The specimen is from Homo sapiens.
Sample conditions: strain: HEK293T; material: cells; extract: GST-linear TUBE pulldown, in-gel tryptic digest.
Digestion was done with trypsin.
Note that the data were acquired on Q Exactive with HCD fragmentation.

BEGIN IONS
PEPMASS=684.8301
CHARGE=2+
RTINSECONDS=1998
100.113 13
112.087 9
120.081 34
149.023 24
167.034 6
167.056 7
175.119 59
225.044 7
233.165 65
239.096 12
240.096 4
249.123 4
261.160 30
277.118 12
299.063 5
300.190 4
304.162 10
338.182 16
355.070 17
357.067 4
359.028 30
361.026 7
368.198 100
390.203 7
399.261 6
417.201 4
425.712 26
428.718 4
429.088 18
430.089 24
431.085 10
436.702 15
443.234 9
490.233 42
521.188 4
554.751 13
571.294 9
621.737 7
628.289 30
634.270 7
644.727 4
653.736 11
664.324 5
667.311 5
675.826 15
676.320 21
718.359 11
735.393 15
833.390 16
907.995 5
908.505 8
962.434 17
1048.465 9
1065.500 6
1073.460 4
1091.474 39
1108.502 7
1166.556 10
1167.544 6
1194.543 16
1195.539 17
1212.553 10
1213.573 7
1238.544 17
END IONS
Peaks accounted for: 175.119: y1, 304.162: y2, 735.393: y5, 368.198: y5^2, 425.712: y6^2, 490.233: y7^2, 1108.502: y8, 554.751: y8^2, 628.289: y9^2, 261.160: b2, 390.203: b3, 634.270: b5, 1065.500: b8, 1194.543: b9, 443.234: y3-NH3, 571.294: y4-NH3, 718.359: y5-NH3, 833.390: y6-NH3, 417.201: y6-NH3^2, 962.434: y7-NH3, 1091.474: y8-NH3, 1238.544: y9-NH3, 1048.465: b8-NH3, 233.165: a2, 675.826: p-H2O^2, 676.320: p-NH3^2, 249.123: int. FE-CO, 277.118: int. FE, 521.188: int. FEED, 112.087: imm. R-NH3, 120.081: imm. F, 1195.539: b9 isotope
Leading candidate: IFEEDFQRER
Match probability: 0.99
Mods: none
Calculated monoisotopic mass: 1367.6470 Da
Species: Homo sapiens
Residues the ladder does not order: F6-R8